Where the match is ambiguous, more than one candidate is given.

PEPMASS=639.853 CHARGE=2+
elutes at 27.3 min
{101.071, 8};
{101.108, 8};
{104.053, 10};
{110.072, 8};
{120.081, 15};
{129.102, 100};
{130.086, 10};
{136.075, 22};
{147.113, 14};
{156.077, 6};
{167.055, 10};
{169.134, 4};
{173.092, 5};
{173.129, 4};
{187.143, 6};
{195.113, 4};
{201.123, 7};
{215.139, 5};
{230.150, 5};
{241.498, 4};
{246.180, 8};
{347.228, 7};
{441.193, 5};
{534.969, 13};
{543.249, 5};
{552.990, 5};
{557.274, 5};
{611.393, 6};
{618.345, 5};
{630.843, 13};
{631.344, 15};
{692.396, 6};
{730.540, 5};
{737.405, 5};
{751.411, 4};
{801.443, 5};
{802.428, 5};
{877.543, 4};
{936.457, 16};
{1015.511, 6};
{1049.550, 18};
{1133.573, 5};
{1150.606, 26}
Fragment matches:
101.108  a1
104.053  Imm-M
129.102  y1-18
130.086  y1-17
147.113  y1
230.150  b2
246.180  y2
347.228  y3
630.843  precursor-18^2
631.344  precursor-17^2
692.396  y6
801.443  b7
936.457  y8
1015.511  b9-18
1049.550  y9
1133.573  y10-17
1150.606  y10
Assignment: KTIEDTLMTVK
Confidence in the match: very strong
Modifications: none
Molecular formula: C55H99N13O19S
Theoretical neutral mass: 1277.6901 Da
Intensity explained: 61%
Cleavages seen: 8 of 10
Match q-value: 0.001
Protein match: Arfaptin-1 (ARFIP1, P53367)
Species: Homo sapiens
Order not fixed by the main ion series: E4-D5, T6-L7

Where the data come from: The sample was obtained from Homo sapiens. Sample details: material: kidney tumour tissue; clinical group: renal cell carcinoma; extract: HLA class I immunopeptides (W6/32 immunoprecipitation); fraction: 3. No protease was added before measurement. The experiment used Q Exactive HF as its mass spectrometer.